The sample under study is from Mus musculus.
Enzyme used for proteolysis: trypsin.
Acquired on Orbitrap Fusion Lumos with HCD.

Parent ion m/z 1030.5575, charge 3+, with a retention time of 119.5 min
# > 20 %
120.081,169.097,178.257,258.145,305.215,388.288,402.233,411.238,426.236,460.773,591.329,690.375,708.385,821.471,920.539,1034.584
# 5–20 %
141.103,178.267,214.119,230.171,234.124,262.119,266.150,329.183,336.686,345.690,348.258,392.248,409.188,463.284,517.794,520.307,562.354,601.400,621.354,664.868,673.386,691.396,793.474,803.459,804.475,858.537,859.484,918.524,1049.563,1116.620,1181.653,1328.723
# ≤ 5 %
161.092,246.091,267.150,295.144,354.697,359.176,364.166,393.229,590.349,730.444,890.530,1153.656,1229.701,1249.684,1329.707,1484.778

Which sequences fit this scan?
[TMTpro]-SAGTSLVNFFSSLMNLEEK[TMTpro]PAPAA - firm, 99%

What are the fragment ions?
120.081 imm(F), 141.103 internal-PA-28, 161.092 y2, 169.097 internal-PA, 214.119 internal-VN, 234.124 internal-NF-28, 246.091 internal-MN, 258.145 y3, 262.119 internal-NF, 266.150 internal-PAP, 267.150 internal-FF-28, 295.144 internal-FF, 305.215 intact tag, 329.183 y4, 359.176 internal-LMN, 392.248 b1, 409.188 internal-NFF, 426.236 y5, 463.284 b2, 520.307 b3, 562.354 internal-EK[TMTpro], 601.400 internal-K[TMTpro]PA, 621.354 b4, 673.386 internal-EEK[TMTpro]-18, 690.375 b5-18, 691.396 internal-EEK[TMTpro], 708.385 b5, 730.444 internal-EK[TMTpro]PA, 793.474 a6, 803.459 b6-18, 804.475 internal-LEEK[TMTpro], 821.471 b6, 858.537 y6, 920.539 b7, 1034.584 b8, 1116.620 y8, 1153.656 a9, 1181.653 b9, 1229.701 y9, 1328.723 b10, 1484.778 b12-18

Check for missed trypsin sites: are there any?
It has none.

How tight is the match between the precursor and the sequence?
With a calculated m/z of 1030.5539, the error comes to +3.4 ppm.

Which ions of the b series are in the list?
b1, b2, b3, b4, b5, b6, b7, b8, b9 and b10.